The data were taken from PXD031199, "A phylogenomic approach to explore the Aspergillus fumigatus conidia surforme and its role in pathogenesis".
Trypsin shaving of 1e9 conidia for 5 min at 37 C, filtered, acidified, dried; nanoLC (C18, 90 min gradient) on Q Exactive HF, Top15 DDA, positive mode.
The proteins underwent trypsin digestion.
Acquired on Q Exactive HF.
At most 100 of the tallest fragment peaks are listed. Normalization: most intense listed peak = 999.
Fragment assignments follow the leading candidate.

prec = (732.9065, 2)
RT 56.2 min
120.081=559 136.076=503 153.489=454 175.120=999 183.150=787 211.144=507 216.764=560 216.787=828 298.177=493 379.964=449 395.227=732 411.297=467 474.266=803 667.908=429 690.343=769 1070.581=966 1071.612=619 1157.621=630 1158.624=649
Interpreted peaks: 175.120 is y1 +R, 474.266 is y4 +AID, 690.343 is y6 +TD, 1070.581 is y10, 1157.621 is y11 +S, 395.227 is b4, 183.150 is int(PL-CO), 211.144 is int(PL), 298.177 is int(PLS), 1158.624 is y11 isotope
Proposed sequence: PPLSPALVTDAIDR [very likely]
Error: +0.0 ppm | Share of listed intensity explained: 60% | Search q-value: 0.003 | Observed mass: 1463.798 Da | Termini: one end was not made by the enzyme